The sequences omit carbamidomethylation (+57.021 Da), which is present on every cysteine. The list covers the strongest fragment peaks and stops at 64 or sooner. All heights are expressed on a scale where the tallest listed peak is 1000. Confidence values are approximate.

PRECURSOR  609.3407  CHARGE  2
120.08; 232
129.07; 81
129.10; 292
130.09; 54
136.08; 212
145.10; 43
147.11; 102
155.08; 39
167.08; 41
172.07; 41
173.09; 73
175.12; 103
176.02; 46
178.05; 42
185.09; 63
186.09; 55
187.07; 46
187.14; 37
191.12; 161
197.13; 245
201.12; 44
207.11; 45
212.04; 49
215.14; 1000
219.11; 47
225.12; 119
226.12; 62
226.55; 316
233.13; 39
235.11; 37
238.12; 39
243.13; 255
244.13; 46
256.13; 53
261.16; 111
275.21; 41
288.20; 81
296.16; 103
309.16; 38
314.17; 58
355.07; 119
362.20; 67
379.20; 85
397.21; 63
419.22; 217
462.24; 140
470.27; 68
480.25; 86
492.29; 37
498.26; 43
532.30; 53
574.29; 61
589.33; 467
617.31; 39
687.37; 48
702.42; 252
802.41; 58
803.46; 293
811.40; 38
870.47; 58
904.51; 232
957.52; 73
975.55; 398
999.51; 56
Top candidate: EIATTLGLGTNK [confident, 99%]
Molecular formula: C52H92N14O19
Calculated monoisotopic mass: 1216.6663 Da
Mass error: +0.4 ppm
Matched intensity: 58%
Backbone bonds with an ion: 10 of 11
Species: Fervidobacterium changbaicum
Order not shown by the fragments: E1-I2
Assigned peaks: 129.10: y1-H2O; 130.09: y1-NH3; 145.10: AT-CO internal; 147.11: y1; 155.08: AT-H2O internal; 173.09: AT internal; 215.14: a2; 225.12: b2-H2O; 243.13: b2; 244.13: y2-NH3; 261.16: y2; 296.16: b3-H2O; 314.17: b3; 362.20: y3; 397.21: b4-H2O; 419.22: y4; 498.26: b5-H2O; 532.30: y5; 589.33: y6; 702.42: y7; 803.46: y8; 904.51: y9; 957.52: b10; 975.55: y10

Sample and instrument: The sample analysed here came from Fervidobacterium changbaicum. Sample conditions: strain: CBS-1; genome: CP026721. Proteolysis was carried out with trypsin. What were the spectra measured on? Orbitrap Exploris 480.